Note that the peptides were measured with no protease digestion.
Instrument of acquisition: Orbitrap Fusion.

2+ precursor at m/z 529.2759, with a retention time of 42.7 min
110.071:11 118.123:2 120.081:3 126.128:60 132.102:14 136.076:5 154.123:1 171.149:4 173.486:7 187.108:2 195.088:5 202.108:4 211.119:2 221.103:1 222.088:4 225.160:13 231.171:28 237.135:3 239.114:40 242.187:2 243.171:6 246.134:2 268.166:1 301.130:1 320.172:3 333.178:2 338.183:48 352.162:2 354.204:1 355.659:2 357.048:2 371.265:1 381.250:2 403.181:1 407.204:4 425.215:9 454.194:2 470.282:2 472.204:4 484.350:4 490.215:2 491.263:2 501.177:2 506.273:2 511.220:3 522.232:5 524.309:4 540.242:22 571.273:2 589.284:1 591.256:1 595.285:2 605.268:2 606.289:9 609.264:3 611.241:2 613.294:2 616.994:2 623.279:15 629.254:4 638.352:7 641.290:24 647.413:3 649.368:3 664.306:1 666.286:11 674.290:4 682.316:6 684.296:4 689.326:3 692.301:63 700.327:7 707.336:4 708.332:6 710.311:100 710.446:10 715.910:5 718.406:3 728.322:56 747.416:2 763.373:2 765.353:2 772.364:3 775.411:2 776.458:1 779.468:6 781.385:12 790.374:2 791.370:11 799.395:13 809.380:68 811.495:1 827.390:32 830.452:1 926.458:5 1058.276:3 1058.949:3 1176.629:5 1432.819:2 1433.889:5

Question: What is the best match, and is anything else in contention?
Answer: THVSDTSVVL
Posterior probability: 99%

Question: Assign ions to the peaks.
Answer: 132.102 [y1]; 231.171 [y2]; 239.114 [b2]; 338.183 [b3]; 425.215 [b4]; 540.242 [b5]; 641.290 [b6]; 728.322 [b7]; 827.390 [b8]; 926.458 [b9]; 221.103 [b2-H2O]; 320.172 [b3-H2O]; 407.204 [b4-H2O]; 522.232 [b5-H2O]; 623.279 [b6-H2O]; 710.311 [b7-H2O]; 355.659 [b7-H2O 2+]; 809.380 [b8-H2O]; 211.119 [a2]; 613.294 [a6]; 700.327 [a7]; 799.395 [a8]; 187.108 [int. VS]; 237.135 [int. HV]; 403.181 [int. VSDT]; 110.071 [imm H]

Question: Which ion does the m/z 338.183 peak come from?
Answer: The annotation at m/z 338.183 is b3, which stands for the first 3 residues (THV), charge 1+.

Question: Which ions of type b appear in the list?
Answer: b2, b3, b4, b5, b6, b7, b8 and b9.

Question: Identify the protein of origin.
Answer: Keratin, type II cytoskeletal 5 (KRT5, P13647), residues 316 to 325; it is shared, with other genes numbering 1.